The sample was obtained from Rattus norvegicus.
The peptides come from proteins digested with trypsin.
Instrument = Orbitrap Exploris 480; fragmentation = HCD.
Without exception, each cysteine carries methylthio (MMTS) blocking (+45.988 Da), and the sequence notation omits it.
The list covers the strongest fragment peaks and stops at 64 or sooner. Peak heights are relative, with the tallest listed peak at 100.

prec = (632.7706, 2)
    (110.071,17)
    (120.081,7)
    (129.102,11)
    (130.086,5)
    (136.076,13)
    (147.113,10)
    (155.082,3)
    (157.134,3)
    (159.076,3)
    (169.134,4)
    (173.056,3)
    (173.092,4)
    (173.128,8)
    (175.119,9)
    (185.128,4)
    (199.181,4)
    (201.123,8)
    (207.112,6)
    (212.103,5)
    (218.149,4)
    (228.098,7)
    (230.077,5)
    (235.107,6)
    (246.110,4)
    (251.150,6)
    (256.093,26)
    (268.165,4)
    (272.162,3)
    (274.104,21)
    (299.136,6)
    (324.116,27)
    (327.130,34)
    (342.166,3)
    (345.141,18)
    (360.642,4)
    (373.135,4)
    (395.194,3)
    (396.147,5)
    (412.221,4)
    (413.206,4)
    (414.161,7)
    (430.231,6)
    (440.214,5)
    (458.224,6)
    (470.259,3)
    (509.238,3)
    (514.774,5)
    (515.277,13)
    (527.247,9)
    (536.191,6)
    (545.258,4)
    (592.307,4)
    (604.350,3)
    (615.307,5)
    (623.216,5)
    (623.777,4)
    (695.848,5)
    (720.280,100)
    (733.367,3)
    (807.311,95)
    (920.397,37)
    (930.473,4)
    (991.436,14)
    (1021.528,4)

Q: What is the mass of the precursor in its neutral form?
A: 1263.527 Da [(m/z − 1.00728) × 2].

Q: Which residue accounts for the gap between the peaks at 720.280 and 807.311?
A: Gap: 87.031 | Match: serine (S) | Residue mass: 87.032

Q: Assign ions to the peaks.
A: y(1) = 175.12, y(2) = 324.12, y(4) = 536.19, y(6) = 720.28, y(6)++ = 360.64, y(7) = 807.31, y(8) = 920.40, y(9) = 991.44, b(2) = 173.06, b(3) = 274.10, b(4) = 345.14, b(5) = 458.22, b(6) = 545.26, b(3)-H2O = 256.09, b(4)-H2O = 327.13, b(5)-H2O = 440.21, b(6)-H2O = 527.25, a(3) = 246.11, a(5) = 430.23, TA-H2O internal = 155.08, AL-CO internal = 157.13, GT internal = 159.08, TA internal = 173.09, LS-CO internal = 173.13, AL internal = 185.13, LS internal = 201.12, ALS internal = 272.16

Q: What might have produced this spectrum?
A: DGTALSPSPDCR
Reliability: firm
Alternatives: none in contention